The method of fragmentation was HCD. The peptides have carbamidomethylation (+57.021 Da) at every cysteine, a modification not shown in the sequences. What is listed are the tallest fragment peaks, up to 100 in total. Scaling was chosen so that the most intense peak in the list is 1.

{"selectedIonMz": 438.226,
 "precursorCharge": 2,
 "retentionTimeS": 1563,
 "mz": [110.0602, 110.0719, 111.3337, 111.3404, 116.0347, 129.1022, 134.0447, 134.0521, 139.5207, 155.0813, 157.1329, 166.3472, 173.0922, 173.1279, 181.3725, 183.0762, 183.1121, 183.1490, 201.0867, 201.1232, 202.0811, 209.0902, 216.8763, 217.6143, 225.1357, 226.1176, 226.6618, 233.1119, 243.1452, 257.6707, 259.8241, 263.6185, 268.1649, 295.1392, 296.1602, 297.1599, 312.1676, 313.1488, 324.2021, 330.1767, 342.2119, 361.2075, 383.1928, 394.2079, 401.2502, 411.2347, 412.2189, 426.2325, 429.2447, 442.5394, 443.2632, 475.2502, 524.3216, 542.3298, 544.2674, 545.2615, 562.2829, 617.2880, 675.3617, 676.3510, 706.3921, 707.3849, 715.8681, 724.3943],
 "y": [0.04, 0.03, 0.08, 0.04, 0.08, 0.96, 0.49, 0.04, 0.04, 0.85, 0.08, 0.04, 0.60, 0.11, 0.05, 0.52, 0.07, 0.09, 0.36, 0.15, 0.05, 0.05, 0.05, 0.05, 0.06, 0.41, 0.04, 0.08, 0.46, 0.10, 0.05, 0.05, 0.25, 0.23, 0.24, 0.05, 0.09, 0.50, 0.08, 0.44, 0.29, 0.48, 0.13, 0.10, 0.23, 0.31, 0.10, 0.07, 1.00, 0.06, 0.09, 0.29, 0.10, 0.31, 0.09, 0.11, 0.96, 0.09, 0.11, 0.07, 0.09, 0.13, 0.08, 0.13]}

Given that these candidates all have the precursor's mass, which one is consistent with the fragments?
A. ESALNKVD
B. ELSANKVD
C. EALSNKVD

C.

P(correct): 99%
Annotation: 429.24 internal-SNKV; 562.28 y5; 173.09 a2; 183.08 b2-H2O; 134.04 y1; 361.21 y3; 330.18 internal-SNK; 201.09 b2; 475.25 y4; 342.21 internal-NKV; 296.16 b3-H2O; 724.39 b7-H2O; 383.19 b4-H2O; 675.36 y6; 545.26 y5-NH3; 443.26 internal-LSNK; 312.17 internal-SNK-H2O; 544.27 y5-H2O; 116.03 y1-H2O; 233.11 y2